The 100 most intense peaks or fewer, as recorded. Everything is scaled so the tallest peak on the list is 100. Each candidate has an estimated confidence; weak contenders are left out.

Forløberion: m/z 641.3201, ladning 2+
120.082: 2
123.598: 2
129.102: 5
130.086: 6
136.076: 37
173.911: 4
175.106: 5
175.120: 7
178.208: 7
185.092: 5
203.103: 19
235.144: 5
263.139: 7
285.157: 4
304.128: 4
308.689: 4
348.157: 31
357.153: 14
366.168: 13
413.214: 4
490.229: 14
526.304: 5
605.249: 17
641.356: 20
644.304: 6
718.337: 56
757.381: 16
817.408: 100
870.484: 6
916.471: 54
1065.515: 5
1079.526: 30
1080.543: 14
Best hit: TTYVVLDEADR
Assignment confidence: 99%
Molecular formula: C55H88N14O21; Calculated monoisotopic mass: 1280.6248 Da; Source protein: RNA helicase (LOC113496474, A0A7E5VT89); Protein positions: 243-253; Taxon: Trichoplusia ni; Neutral mass: 1280.626 Da; Order taken from the database: E8-D10
Annotated peaks:
- 817.408: y7
- 718.337: y6
- 916.471: y8
- 136.076: immonium Y
- 348.157: b3-H2O
- 1079.526: y9
- 203.103: b2
- 605.249: y5
- 490.229: y4
- 366.168: b3
- 175.120: y1
- 263.139: internal-YV
- 185.092: b2-H2O
- 235.144: internal-YV-CO
- 175.106: a2

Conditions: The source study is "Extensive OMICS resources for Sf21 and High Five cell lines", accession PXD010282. Organisms in this study: Spodoptera frugiperda and Trichoplusia ni. Recorded for this sample: strain: High Five; material: cells; extract: tryptic peptides, high pH reversed-phase prefractionated; method: MaxQuant Andromeda peak list, HCD FTMS. Proteins were proteolysed with trypsin. Charge deconvolution was applied to those fragments whose charge was readable.